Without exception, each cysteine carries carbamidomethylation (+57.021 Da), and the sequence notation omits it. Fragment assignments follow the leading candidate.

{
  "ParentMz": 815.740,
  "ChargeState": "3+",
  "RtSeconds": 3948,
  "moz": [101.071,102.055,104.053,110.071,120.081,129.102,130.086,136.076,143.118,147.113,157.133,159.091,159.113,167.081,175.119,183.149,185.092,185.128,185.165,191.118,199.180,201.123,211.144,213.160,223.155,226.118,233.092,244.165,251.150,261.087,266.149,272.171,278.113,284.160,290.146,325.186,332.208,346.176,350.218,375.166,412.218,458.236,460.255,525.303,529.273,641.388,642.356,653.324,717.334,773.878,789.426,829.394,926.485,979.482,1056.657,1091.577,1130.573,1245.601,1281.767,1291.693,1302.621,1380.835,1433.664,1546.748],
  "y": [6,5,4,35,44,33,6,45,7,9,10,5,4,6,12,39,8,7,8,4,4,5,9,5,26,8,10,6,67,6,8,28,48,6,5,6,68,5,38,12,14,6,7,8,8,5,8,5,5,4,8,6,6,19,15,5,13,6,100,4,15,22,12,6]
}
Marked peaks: 101.07 -> Imm-Q, 102.06 -> Imm-E, 104.05 -> Imm-M, 110.07 -> Imm-H, 120.08 -> Imm-F, 136.08 -> Imm-Y, 175.12 -> y1, 261.09 -> b2-NH3, 266.15 -> PSV-H2O internal, 272.17 -> y2, 278.11 -> b2, 284.16 -> PSV internal, 325.19 -> NPI internal, 375.17 -> b3, 412.22 -> PSVQ internal, 458.24 -> y4, 525.30 -> PSVQL internal, 529.27 -> y5, 642.36 -> y6, 717.33 -> y13++, 773.88 -> y14++, 789.43 -> y7, 829.39 -> y15-NH3++, 926.49 -> y8, 979.48 -> y18++, 1130.57 -> y10, 1245.60 -> y11, 1302.62 -> y12, 1433.66 -> y13, 1546.75 -> y14
Match: YNPIPSVQLMGN(+0.98)GFHFLAGEPR
Certainty: very strong
Mods: deamidation on N12
Molecular formula: C112H165N29O31S
Theoretical neutral mass: 2444.1947 Da
Stretches of unproven order: Y1-N2, P5-Q8, G13-F14, G19-E20

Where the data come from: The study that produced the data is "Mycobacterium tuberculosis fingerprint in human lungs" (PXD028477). The study covers Homo sapiens and Mycobacterium tuberculosis H37Rv. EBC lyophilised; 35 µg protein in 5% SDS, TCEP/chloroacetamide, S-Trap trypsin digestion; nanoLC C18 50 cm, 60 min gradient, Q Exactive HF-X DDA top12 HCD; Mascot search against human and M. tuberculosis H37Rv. Conditions of this sample: material: exhaled breath condensate; extract: total protein, trypsin digest. The proteins underwent trypsin digestion. Instrument of acquisition: Q Exactive HF-X.